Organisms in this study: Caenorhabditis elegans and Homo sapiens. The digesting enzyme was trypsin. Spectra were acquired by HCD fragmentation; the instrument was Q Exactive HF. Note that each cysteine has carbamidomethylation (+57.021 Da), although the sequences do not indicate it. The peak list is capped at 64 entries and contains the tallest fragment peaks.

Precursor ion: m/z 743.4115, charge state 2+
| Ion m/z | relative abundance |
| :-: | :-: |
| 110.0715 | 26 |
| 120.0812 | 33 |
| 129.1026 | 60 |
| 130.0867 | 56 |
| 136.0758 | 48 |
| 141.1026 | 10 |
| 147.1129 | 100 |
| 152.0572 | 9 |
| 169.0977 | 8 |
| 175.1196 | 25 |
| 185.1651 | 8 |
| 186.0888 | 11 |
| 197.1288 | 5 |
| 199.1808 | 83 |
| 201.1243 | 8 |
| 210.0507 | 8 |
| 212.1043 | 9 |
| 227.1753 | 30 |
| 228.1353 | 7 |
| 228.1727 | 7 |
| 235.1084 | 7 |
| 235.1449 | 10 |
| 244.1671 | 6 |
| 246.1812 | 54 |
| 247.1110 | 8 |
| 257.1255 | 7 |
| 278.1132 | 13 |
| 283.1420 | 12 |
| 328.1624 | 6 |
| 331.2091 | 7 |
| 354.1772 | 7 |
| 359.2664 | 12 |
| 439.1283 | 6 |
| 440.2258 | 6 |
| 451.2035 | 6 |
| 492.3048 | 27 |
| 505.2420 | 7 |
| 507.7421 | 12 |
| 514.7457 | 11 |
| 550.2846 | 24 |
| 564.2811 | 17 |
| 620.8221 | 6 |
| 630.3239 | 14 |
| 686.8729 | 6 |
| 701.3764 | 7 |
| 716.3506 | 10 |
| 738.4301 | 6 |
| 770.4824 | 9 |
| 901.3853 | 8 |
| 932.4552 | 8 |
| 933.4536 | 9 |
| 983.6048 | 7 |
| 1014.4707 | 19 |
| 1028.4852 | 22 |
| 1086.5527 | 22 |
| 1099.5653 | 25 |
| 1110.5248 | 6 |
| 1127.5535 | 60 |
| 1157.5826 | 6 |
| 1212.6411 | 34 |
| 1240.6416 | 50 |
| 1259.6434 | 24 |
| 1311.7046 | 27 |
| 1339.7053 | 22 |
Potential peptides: no reliable match
Neutral mass: 1484.808 Da